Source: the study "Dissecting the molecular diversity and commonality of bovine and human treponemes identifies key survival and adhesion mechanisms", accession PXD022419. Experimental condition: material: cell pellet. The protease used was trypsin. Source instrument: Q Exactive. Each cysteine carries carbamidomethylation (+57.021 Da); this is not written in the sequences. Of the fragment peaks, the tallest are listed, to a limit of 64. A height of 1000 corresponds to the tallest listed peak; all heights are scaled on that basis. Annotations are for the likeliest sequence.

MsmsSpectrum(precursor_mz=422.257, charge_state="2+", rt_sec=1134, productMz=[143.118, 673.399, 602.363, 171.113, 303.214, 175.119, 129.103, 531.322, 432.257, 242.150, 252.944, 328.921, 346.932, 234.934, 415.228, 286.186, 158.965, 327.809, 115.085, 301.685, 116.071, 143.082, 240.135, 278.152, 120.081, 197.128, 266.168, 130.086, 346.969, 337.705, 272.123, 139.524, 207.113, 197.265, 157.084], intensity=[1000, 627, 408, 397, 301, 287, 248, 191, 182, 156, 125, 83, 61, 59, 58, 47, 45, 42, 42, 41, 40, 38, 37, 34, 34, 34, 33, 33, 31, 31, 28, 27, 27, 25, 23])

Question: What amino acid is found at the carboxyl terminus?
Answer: Arginine (R)

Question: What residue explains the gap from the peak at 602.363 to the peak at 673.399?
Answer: A gap of 71.036 fits alanine (A), residue mass 71.037.

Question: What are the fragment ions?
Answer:
internal AA-CO 115.085
internal AA 143.082
a2 143.118
b2 171.113
y1 175.119
b3 242.150
y4²⁺ 266.168
y2-NH3 286.186
y5²⁺ 301.685
y2 303.214
y3-NH3 415.228
y3 432.257
y4 531.322
y5 602.363
y6 673.399

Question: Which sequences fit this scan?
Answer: GLAAVEKR
ID confidence: 99%

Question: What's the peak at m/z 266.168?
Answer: m/z 266.168 = y4²⁺; the last 4 residues (VEKR), charge 2+.

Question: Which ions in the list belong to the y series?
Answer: y1, y2, y3, y4, y5 and y6.